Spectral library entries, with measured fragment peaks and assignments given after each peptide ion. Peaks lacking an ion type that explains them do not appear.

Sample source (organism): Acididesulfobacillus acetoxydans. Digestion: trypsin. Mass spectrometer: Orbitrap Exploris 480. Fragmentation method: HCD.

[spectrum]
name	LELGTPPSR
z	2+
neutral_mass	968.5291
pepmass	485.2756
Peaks
102.056(11%) (imm E)
143.118(12%) (LG-CO internal)
171.114(8%) (LG internal)
175.120(9%) (y1)
215.140(59%) (a2)
228.634(5%) (y4²⁺)
243.135(63%) (b2)
270.153(8%) (y5-H2O²⁺)
272.161(5%) (LGT internal)
355.206(9%) (y7-H2O²⁺)
359.207(7%) (y3)
439.231(11%) (y4-NH3)
456.259(67%) (y4)
476.266(16%) (p-H2O²⁺)
557.307(11%) (y5)
596.316(15%) (y6-H2O)
597.304(8%) (y6-NH3)
614.329(73%) (y6)
727.412(100%) (y7)
Match confidence: high

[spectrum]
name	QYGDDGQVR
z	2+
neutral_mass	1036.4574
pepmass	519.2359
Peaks
101.071(10%) (a1)
136.076(16%) (imm Y)
173.057(8%) (GD internal)
175.120(29%) (y1)
257.161(3%) (y2-NH3)
264.136(20%) (a2)
274.118(9%) (b2-H2O)
274.189(9%) (y2)
275.104(21%) (b2-NH3)
288.084(5%) (GDD internal)
402.249(4%) (y3)
446.172(8%) (b4-H2O)
447.152(4%) (b4-NH3)
459.270(44%) (y4)
510.233(100%) (p-H2O²⁺)
561.195(9%) (b5-H2O)
574.298(36%) (y5)
689.324(18%) (y6)
728.331(12%) (y7-H2O)
746.348(80%) (y7)
909.409(15%) (y8)
Match confidence: fairly high

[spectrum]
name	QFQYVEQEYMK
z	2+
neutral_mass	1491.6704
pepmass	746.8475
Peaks
101.072(42%) (a1)
102.055(16%) (imm E)
104.053(19%) (imm M)
120.081(100%) (imm F)
129.103(58%) (y1-H2O)
136.076(40%) (imm Y)
147.114(31%) (y1)
248.140(40%) (a2)
259.109(22%) (b2-NH3)
276.137(24%) (b2)
278.155(16%) (y2)
386.185(18%) (b3-H2O)
387.165(75%) (b3-NH3)
404.194(16%) (b3)
550.232(18%) (b4-NH3)
698.324(20%) (y5)
737.839(48%) (p-H2O²⁺)
827.366(69%) (y6)
926.440(61%) (y7)
1089.492(60%) (y8)
1217.555(40%) (y9)
Match confidence: high

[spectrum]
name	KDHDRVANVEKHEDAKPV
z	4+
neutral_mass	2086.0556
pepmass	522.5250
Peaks
110.071(20%) (imm H)
215.140(100%) (y2)
226.122(9%) (b2-H2O)
240.099(8%) (b4-NH3²⁺)
398.205(22%) (y7²⁺)
461.743(9%) (y16⁴⁺)
462.252(13%) (y8²⁺)
518.023(12%) (p-H2O⁴⁺)
518.269(76%) (b9²⁺)
558.609(13%) (b14³⁺)
582.289(20%) (b15³⁺)
615.320(12%) (y16³⁺)
615.654(15%) (y16³⁺ 13C)
624.984(40%) (b16³⁺)
638.333(11%) (b11-NH3²⁺)
653.666(21%) (y17³⁺)
658.337(14%) (y6)
795.404(8%) (y7)
864.418(9%) (b15-NH3²⁺)
872.925(27%) (b15²⁺)
873.430(33%) (b15²⁺ 13C)
1164.586(9%) (b10)
Match confidence: high

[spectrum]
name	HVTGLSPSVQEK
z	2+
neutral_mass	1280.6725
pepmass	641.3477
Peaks
101.071(5%) (imm Q)
110.072(39%) (imm H)
129.103(7%) (y1-H2O)
130.087(3%) (y1-NH3)
147.114(7%) (y1)
209.141(83%) (a2)
237.136(82%) (b2)
258.111(3%) (QE internal)
258.146(5%) (y2-H2O)
338.183(4%) (b3)
386.202(5%) (y3-H2O)
387.190(6%) (y3-NH3)
404.214(9%) (y3)
480.292(6%) (a5)
503.286(3%) (y4)
508.290(8%) (b5)
541.268(4%) (PSVQE internal)
577.314(5%) (b6-H2O)
595.319(9%) (b6)
632.340(16%) (p-H2O²⁺)
632.833(6%) (p-NH3²⁺)
687.371(30%) (y6)
761.391(5%) (b8-H2O)
774.401(16%) (y7)
779.406(5%) (b8)
850.487(3%) (a9)
860.458(4%) (b9-H2O)
878.478(7%) (b9)
887.474(4%) (y8)
944.511(17%) (y9)
1006.543(5%) (b10)
1027.552(5%) (y10-H2O)
1045.556(100%) (y10)
1144.632(17%) (y11)
Match confidence: high